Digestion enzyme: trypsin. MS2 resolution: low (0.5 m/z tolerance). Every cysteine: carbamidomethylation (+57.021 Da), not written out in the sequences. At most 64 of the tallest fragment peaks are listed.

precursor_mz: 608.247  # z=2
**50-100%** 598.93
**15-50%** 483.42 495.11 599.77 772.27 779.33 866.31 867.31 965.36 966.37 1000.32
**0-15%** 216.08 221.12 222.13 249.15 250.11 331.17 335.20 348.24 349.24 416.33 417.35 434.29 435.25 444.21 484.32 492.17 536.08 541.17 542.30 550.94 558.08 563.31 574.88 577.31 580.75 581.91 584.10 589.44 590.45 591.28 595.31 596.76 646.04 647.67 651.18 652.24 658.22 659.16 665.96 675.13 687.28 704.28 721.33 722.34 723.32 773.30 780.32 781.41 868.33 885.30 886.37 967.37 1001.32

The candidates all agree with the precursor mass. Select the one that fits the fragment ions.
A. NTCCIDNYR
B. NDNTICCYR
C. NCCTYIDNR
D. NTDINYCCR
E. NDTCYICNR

D: NTDINYCCR.

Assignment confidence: 0.99
Explained peaks: 216.08 [b2], 331.17 [b3], 335.20 [y2], 444.21 [b4], 495.11 [y3], 541.17 [b5-NH3], 598.93 [prec-H2O²⁺], 658.22 [y4], 659.16 [y4 M+1], 704.28 [b6-NH3], 721.33 [b6], 772.27 [y5], 773.30 [y5 M+1], 885.30 [y6], 886.37 [y6 M+1], 1000.32 [y7], 1001.32 [y7 M+1]